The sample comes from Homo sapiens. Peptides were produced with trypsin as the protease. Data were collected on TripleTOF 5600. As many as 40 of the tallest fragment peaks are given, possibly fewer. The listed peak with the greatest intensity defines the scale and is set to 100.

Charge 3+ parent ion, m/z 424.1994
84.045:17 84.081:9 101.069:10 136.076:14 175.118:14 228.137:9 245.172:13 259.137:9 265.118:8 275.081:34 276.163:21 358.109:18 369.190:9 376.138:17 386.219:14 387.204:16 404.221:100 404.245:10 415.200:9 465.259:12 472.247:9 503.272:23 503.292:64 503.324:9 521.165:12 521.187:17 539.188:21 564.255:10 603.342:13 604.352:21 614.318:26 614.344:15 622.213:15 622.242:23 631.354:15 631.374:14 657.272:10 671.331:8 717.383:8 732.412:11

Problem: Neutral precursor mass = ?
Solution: M = (m/z − 1.00728) × 3 = 1269.576 Da.

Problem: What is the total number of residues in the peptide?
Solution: It has 10 residues.

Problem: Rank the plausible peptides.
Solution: NC[Carbamidomethyl]TYTQVQTR (99%)

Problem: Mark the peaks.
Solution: {"Imm-Q-NH3": 84.045, "Imm-Y": 136.076, "y1": 175.118, "y2-NH3": 259.137, "int TY": 265.118, "b2": 275.081, "y2": 276.163, "y3-H2O": 386.219, "y3-NH3": 387.204, "y3": 404.221, "y4": 503.292, "b4-H2O": 521.187, "b4": 539.188, "y5-NH3": 614.318, "y5": 631.354, "y6": 732.412}

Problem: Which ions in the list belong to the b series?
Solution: b2 and b4.

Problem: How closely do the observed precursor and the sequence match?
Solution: Error in ppm: -0.6 (calculated m/z 424.1997).

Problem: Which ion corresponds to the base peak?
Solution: For m/z 404.221, the assignment is y3: the last 3 residues (QTR), charge 1+.